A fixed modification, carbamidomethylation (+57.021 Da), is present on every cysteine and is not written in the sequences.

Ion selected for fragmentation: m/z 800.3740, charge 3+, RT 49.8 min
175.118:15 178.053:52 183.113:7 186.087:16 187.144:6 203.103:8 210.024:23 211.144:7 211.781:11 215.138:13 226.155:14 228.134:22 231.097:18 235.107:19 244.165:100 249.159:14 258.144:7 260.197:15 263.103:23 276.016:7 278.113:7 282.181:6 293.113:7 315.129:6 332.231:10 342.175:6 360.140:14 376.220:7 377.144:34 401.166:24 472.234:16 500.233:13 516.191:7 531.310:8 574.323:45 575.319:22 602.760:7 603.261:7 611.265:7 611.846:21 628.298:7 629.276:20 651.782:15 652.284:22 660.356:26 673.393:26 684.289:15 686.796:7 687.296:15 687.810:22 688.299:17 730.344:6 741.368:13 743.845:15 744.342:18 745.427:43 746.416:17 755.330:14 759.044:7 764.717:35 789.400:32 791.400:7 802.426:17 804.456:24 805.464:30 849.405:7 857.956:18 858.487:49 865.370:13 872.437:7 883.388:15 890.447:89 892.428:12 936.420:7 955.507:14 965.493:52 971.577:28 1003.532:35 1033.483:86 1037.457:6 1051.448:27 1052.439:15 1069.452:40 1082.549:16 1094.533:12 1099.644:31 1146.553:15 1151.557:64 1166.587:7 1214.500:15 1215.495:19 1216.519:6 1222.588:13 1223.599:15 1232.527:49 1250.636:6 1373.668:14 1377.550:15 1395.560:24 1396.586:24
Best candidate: ETTTNHAQADYYITEESSIPK selected as M+1, probability 90%
Modifications: none
Theoretical neutral mass: 2397.0972 Da
Measured neutral mass: 2398.100 Da (M+1 peak)
Ion assignments: 203.103 a2, 226.155 y2-H2O, 231.097 b2, 244.165 y2, 315.129 internal QAD, 360.140 internal TEE, 531.310 y5, 660.356 y6, 684.289 b6, 755.330 b7, 789.400 y7, 849.405 y15-NH3^2+, 865.370 b8-H2O, 872.437 y8-H2O, 883.388 b8, 890.447 y8, 936.420 b9-H2O, 1003.532 y9, 1051.448 b10-H2O, 1052.439 b10-NH3, 1069.452 b10, 1166.587 y10, 1214.500 b11-H2O, 1215.495 b11-NH3, 1232.527 b11, 1377.550 b12-H2O, 1395.560 b12

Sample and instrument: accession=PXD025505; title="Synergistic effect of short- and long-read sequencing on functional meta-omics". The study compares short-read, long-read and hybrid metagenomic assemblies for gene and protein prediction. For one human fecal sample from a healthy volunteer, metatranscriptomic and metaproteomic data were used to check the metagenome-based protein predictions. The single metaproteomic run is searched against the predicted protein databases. Recorded for this sample: organism: human gut metagenome; material: feces; clinical group: healthy; extract: protein fraction from sequential DNA/RNA/protein extraction, in-gel tryptic digest. Enzyme: trypsin. The measurements were made on Q Exactive HF.